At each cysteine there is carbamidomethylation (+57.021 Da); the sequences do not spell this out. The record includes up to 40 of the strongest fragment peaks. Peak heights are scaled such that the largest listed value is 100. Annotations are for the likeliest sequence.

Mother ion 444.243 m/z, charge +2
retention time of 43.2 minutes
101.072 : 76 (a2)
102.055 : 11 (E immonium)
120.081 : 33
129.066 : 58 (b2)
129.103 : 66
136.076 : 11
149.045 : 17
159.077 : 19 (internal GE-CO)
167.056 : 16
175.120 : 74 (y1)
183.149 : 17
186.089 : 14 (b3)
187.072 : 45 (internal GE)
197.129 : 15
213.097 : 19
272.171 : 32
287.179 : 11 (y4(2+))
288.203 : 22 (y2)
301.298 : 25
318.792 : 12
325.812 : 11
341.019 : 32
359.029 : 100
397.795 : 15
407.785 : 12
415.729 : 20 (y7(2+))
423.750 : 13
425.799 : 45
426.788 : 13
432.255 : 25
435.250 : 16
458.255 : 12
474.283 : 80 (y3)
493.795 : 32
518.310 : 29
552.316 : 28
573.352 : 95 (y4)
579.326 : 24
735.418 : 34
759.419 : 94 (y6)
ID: GAGEVWLR, probability 99%
PTMs: none
Calculated mass: 886.4661 Da
Share of listed intensity explained: 47%
Cleavages seen: 7 of 7
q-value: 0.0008
Measured neutral mass: 886.471 Da

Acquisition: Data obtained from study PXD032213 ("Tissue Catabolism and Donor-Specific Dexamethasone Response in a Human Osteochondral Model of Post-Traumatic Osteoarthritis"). The sample was obtained from Homo sapiens. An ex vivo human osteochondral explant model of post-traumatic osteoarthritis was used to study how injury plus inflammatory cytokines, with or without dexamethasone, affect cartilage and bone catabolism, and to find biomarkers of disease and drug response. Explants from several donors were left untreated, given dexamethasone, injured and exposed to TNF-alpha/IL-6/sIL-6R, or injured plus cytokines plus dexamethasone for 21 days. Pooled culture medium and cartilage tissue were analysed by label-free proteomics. Recorded for this sample: material: articular cartilage; clinical group: normal (Collins grade 0-1); treatment: no treatment; time: 21 days culture; medium: low-glucose phenol red-free DMEM. Digested with trypsin. Acquisition details: instrument Q Exactive HF-X, fragmentation HCD.